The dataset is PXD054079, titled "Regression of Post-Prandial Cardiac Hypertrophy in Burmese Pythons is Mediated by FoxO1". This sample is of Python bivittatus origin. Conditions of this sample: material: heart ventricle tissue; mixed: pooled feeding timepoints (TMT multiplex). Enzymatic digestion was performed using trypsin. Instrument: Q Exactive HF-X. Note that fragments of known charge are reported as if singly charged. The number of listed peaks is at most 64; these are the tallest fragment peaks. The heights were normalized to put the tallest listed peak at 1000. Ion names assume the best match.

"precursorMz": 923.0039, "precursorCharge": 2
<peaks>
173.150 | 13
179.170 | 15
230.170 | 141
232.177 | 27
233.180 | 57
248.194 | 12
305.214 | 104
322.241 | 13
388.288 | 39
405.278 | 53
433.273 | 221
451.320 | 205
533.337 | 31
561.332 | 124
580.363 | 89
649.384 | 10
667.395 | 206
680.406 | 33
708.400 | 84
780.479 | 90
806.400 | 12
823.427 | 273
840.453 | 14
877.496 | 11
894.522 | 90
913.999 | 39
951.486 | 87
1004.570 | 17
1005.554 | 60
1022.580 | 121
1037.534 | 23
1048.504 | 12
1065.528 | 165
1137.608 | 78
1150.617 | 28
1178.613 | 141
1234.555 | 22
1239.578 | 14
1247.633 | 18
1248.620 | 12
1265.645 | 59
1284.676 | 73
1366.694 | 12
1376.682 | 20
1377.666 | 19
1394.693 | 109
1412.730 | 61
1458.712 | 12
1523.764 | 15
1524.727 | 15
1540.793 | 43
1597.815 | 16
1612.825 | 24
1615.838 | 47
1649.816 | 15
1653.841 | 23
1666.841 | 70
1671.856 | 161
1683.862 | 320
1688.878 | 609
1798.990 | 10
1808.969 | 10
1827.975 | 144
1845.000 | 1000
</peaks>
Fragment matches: y1 +K[TMTpro] at 451.320 | y2 +E at 580.363 | y3 +S at 667.395 | y4 +L at 780.479 | y5 +N at 894.522 | y6 +Q at 1022.580 | y7 +D at 1137.608 | y8 +F at 1284.676 | y9 +Q at 1412.730 | b1 +[TMTpro]-Q at 433.273 | b2 +Q at 561.332 | b3 +F at 708.400 | b4 +D at 823.427 | b5 +Q at 951.486 | b6 +N at 1065.528 | b7 +L at 1178.613 | b8 +S at 1265.645 | b9 +E at 1394.693 | y3-H2O at 649.384 | y5-NH3 at 877.496 | y6-H2O at 1004.570 | y6-NH3 at 1005.554 | b4-NH3 at 806.400 | b6-NH3 at 1048.504 | b8-H2O at 1247.633 | b8-NH3 at 1248.620 | b9-H2O at 1376.682 | b9-NH3 at 1377.666 | a1 at 405.278 | a2 at 533.337 | a3 at 680.406 | a6 at 1037.534 | a7 at 1150.617 | a9 at 1366.694 | p-H2O 2+ at 913.999 | p at 1845.000 | tag ion at 305.214
ID: [TMTpro]-QQFDQNLSEK[TMTpro]
P(correct): 0.99
Alternatives: none found
Mods: a TMTpro tag on the N-terminus and a TMTpro tag on K10; Elemental formula: C68[13C]14H131N17[15N]4O26; Calculated mass: 1843.9925 Da; Error: +0.4 ppm; Intensity explained: 67%; Bond coverage: 9 of 9; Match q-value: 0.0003; From protein: MICOS complex subunit MIC60 (IMMT, A0A9F2RAL8); Protein positions: 511-520; Protein's organism: Python bivittatus; Precursor neutral mass: 1843.993 Da